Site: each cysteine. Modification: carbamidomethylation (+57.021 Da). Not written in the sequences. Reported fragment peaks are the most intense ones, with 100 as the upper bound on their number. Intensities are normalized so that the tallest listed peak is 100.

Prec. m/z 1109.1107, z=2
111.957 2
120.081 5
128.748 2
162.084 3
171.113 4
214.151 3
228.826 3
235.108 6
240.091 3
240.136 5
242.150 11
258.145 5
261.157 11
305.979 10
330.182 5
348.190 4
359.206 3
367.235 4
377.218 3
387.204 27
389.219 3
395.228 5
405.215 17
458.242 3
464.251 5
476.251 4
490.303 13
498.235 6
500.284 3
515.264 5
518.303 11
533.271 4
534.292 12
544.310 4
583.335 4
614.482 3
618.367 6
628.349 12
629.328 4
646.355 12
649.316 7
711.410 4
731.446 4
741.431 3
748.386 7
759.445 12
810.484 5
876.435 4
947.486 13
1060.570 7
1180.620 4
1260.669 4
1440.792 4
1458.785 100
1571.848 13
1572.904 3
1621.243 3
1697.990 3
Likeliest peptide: GISFIQIPTSLLAQVDSSVGGK (confident)
Modified residues: none; Monoisotopic mass: 2216.2052 Da; Share of listed intensity explained: 79%; Organism: Clostridioides difficile; Residues the ladder does not order: G1-I2, P8-T9, S10-L11, S17-V19, G20-K22
Assignments: 261.157 = y3 +GGK, 534.292 = y6 +SSV, 649.316 = y7 +D, 748.386 = y8 +V, 876.435 = y9 +Q, 947.486 = y10 +A, 1060.570 = y11 +L, 1260.669 = y13 +SL, 1458.785 = y15 +PT, 1571.848 = y16 +I, 171.113 = b2 +GI, 258.145 = b3 +S, 405.215 = b4 +F, 518.303 = b5 +I, 646.355 = b6 +Q, 759.445 = b7 +I, 1440.792 = y15-H2O, 240.136 = b3-H2O, 387.204 = b4-H2O, 500.284 = b5-H2O, 628.349 = b6-H2O, 629.328 = b6-NH3, 741.431 = b7-H2O, 377.218 = a4, 490.303 = a5, 618.367 = a6, 731.446 = a7, 235.108 = SF internal, 242.150 = IQ internal, 330.182 = ISF-H2O internal, 348.190 = ISF internal, 389.219 = FIQ internal, 476.251 = SFIQ internal, 120.081 = imm F

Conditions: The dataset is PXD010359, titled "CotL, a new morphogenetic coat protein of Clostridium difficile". The sample comes from Clostridioides difficile 630. Conditions of this sample: strain: 630; material: spores; extract: total spore proteins, urea 8 M. The digestion used trypsin. Tandem mass spectra were obtained on Q Exactive HF by means of HCD fragmentation.